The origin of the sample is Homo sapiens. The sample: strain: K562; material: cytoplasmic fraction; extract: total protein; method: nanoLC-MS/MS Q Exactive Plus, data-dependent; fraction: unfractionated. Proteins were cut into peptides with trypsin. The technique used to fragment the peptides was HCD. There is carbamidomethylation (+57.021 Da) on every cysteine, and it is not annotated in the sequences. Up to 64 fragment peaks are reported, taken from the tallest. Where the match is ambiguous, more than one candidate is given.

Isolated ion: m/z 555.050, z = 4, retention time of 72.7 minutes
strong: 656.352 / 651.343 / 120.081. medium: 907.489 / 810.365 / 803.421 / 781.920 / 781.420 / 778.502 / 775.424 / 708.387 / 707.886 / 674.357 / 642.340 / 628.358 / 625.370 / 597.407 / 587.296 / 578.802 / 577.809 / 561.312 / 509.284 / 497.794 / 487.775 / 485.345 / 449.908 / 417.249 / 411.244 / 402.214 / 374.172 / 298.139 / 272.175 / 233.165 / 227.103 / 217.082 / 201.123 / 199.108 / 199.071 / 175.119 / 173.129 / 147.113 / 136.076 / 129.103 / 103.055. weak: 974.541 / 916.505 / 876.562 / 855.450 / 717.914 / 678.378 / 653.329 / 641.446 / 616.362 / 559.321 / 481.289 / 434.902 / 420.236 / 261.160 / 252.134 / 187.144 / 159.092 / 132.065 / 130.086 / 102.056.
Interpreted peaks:
147.113	y1
485.345	y4
641.446	y5
778.502	y6
497.794	y8^2
577.809	y9^2
651.343	y10^2
707.886	y11^2
781.420	y12^2
509.284	b5
656.352	b6
803.421	b7
402.214	b7^2
916.505	b8
653.329	b16^3
129.103	y1-H2O
130.086	y1-NH3
642.340	y10-H2O^2
420.236	b4-H2O
481.289	a5
628.358	a6
775.424	a7
199.071	internal SE-H2O
217.082	internal SE
233.165	internal FL-CO
261.160	internal FL
102.056	E immonium
120.081	F immonium
708.387	y11^2+i
781.920	y12^2+i
Call: RPPSAFFLFCSEHRPKIK
Estimated probability: 0.99
Alternatives: none found
Protein match: High mobility group protein B2 (HMGB2, P26583) | Species: Homo sapiens | Precursor neutral mass: 2216.171 Da